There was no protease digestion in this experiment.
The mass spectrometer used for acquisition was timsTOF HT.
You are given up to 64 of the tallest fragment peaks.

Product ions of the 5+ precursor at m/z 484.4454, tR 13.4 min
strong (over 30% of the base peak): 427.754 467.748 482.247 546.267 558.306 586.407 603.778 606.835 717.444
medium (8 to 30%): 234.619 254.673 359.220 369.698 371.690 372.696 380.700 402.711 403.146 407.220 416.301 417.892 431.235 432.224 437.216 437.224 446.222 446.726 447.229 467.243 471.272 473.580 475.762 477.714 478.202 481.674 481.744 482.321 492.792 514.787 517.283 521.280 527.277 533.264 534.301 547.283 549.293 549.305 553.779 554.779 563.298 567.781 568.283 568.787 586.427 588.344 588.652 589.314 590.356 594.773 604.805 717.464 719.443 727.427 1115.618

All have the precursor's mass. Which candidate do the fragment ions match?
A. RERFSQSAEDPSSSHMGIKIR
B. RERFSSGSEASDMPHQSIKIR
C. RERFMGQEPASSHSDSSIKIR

A, which is RERFSQSAEDPSSSHMGIKIR. Matches among the b and y ions: 16 for A, 2 for B and 2 for C.

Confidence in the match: almost certain, 99%
Assignments:
603.78: b10^2
427.75: y7^2
586.41: y5
558.31: y10^2
546.27: b9^2
606.84: y11^2
717.44: y6
482.25: b8^2 isotope
481.74: b8^2
514.79: y9^2
402.71: b6^2
594.77: b10-18^2
446.22: b7^2
416.30: y3
403.15: internal SAED
549.29: y10-18^2
437.22: b7-18^2
589.31: b4
359.22: y6^2
1115.62: y10
471.27: y8^2